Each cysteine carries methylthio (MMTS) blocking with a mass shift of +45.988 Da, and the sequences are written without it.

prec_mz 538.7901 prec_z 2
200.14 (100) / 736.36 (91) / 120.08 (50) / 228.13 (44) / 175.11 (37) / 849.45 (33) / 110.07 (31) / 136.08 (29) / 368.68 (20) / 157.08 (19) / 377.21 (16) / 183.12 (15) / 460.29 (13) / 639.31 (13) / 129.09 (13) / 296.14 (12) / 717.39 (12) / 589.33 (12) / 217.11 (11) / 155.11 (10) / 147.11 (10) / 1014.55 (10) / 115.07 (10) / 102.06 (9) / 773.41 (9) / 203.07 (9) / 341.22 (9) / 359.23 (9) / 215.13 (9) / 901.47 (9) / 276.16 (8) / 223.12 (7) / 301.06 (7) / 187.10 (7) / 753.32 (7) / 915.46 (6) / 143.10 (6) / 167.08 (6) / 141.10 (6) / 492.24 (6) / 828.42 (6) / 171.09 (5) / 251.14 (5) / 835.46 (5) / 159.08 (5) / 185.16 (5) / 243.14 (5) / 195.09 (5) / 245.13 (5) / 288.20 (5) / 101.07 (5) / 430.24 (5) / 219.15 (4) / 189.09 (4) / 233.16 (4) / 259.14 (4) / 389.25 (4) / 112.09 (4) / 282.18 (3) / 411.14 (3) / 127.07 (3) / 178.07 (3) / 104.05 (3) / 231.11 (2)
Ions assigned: 112.09 [imm(R-NH3)] | 120.08 [imm(F)] | 200.14 [a2] | 228.13 [b2] | 245.13 [internal-PF] | 259.14 [y2-NH3] | 341.22 [b3] | 377.21 [y3] | 492.24 [y4] | 639.31 [y5] | 736.36 [y6] | 849.45 [y7]
Ranking:
#1 NILPFDTTR | 0.99
Mods: none; Chemical formula: C48H77N13O15; Calculated mass: 1075.5662 Da; Mass error: -0.5 ppm; Intensity explained: 44%; Backbone bonds with an ion: 5 of 8; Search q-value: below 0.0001; Observed mass: 1075.566 Da; Residues the ladder does not order: N1-I2, T7-R9
Further peaks fit a co-eluting peptide: AASHQEEFGAEALTR (3+), giving 389.25 [y3] | 460.29 [y4] | 589.33 [y5] | 717.39 [y7] | 753.32 [b7]

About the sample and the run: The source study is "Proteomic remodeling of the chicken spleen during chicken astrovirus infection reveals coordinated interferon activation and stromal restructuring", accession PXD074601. Source species: Gallus gallus. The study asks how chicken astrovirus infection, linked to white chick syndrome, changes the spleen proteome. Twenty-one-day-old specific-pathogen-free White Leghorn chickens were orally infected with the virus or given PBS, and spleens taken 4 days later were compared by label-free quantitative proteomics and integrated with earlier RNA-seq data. The proteins underwent trypsin digestion. Instrument for these spectra: Q Exactive.